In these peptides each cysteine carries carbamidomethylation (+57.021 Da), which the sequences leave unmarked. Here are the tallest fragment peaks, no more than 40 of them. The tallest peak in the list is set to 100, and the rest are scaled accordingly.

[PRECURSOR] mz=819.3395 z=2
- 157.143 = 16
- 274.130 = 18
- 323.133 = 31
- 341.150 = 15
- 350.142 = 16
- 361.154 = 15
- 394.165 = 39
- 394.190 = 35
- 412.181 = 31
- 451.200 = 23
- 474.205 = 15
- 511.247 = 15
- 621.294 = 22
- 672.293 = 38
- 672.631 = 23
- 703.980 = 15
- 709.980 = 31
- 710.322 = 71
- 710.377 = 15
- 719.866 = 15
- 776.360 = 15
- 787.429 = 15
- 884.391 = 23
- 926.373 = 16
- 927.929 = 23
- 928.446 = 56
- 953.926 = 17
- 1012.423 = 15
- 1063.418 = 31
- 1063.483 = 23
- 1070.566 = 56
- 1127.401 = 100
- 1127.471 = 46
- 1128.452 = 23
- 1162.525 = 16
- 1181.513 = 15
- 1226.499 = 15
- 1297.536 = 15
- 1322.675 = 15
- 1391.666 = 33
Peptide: (pyro)-QQTAVDCCAAVM(ox)ER, 90%
PTMs: cyclisation to pyroglutamate on the N-terminus and oxidation on M12 | Chemical formula: C63H104N20O25S3 | Mass error: +0.1 ppm | Intensity explained: 19% | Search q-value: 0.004 | Organism: Opisthorchis viverrini | Precursor neutral mass: 1636.664 Da
Fragment assignments:
- 157.143 = 16 "?"
- 274.130 = 18 "?"
- 323.133 = 31 "b3-H2O"
- 341.150 = 15 "b3"
- 350.142 = 16 "?"
- 361.154 = 15 "?"
- 394.165 = 39 "b4-H2O"
- 394.190 = 35 "?"
- 412.181 = 31 "b4"
- 451.200 = 23 "y3"
- 474.205 = 15 "?"
- 511.247 = 15 "b5"
- 621.294 = 22 "y5"
- 672.293 = 38 "?"
- 672.631 = 23 "?"
- 703.980 = 15 "?"
- 709.980 = 31 "?"
- 710.322 = 71 "?"
- 710.377 = 15 "?"
- 719.866 = 15 "?"
- 776.360 = 15 "?"
- 787.429 = 15 "?"
- 884.391 = 23 "?"
- 926.373 = 16 "?"
- 927.929 = 23 "?"
- 928.446 = 56 "?"
- 953.926 = 17 "?"
- 1012.423 = 15 "?"
- 1063.418 = 31 "?"
- 1063.483 = 23 "?"
- 1070.566 = 56 "?"
- 1127.401 = 100 "?"
- 1127.471 = 46 "?"
- 1128.452 = 23 "?"
- 1162.525 = 16 "?"
- 1181.513 = 15 "?"
- 1226.499 = 15 "y10"
- 1297.536 = 15 "y11"
- 1322.675 = 15 "?"
- 1391.666 = 33 "?"

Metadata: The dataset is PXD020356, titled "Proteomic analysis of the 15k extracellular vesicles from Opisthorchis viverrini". Organism(s): Opisthorchis viverrini. Recorded for this sample: material: extracellular vesicles pelleting at 15,000 g (microvesicles); extract: EV cargo (luminal) proteins. For digestion, trypsin was used. MS used: TripleTOF 6600.